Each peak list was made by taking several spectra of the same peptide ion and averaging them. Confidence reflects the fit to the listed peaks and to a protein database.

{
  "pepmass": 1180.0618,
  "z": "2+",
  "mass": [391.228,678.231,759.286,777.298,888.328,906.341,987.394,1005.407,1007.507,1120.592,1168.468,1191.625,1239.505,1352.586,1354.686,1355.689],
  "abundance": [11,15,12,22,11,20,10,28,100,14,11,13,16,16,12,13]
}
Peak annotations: y3 +FPK = 391.228, y9 = 1007.507, y10 +I = 1120.592, y11 +A = 1191.625, y12 +Y = 1354.686, b6 = 678.231, b7 +V = 777.298, b8 +E = 906.341, b9 +V = 1005.407, b10 +Y = 1168.468, b11 +A = 1239.505, b12 +I = 1352.586, b7-H2O = 759.286, b8-H2O = 888.328, b9-H2O = 987.394, y12 M+1 = 1355.689
What it could be:
1. SIDC[Carbamidomethyl]SDVEVYAIPEGYAVFPK, probability 90%
Elemental formula: C107H159N23O35S | Calculated monoisotopic mass: 2358.1090 Da | Matched intensity: 100%

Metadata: This sample is of Zea mays origin. Ion dissociation was performed by CID.